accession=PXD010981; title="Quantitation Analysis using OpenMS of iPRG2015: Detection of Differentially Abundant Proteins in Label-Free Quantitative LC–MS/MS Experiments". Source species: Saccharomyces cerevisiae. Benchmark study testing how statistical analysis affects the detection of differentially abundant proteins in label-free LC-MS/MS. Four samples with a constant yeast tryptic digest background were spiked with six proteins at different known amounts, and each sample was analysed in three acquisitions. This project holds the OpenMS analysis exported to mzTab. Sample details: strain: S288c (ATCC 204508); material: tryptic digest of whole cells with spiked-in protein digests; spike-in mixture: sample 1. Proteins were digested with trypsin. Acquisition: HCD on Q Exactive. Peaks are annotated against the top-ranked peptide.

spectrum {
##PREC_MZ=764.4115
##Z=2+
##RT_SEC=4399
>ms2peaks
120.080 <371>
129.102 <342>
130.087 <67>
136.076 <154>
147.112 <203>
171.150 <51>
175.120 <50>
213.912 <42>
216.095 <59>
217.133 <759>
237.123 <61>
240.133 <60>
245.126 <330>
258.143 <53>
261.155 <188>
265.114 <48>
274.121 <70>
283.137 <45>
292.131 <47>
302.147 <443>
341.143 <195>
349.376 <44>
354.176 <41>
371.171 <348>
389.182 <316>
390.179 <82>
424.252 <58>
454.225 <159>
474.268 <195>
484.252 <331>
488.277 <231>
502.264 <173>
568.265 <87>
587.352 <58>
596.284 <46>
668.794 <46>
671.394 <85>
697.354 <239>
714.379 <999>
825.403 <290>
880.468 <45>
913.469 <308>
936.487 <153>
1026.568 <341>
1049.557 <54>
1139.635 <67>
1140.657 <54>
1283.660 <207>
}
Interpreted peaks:
y1	147.112
y2	261.155
y4	488.277
y6	714.379
y8	913.469
y9	1026.568
y10	1139.635
b2	245.126
b3	302.147
b4	389.182
b5	502.264
y1-18	129.102
y1-17	130.087
y6-17	697.354
y7-17	825.403
b4-18	371.171
b5-18	484.252
a2	217.133
a5	474.268
int. GSI-18	240.133
int. GSI	258.143
int. FGS	292.131
int. PEN	341.143
int. PENL	454.225
F immonium	120.080
Peptide call: PFGSILAQPENLNK, 99%
Modified residues: none | Share of listed intensity explained: 81% | Cleavages seen: 9 of 13 | Protein: Cystathionine beta-synthase (CYS4, P32582) | Taxon: Saccharomyces cerevisiae | Specificity: one end was not made by the enzyme | Order not fixed by the main ion series: P1-F2, A7-Q8, P9-E10, N11-L12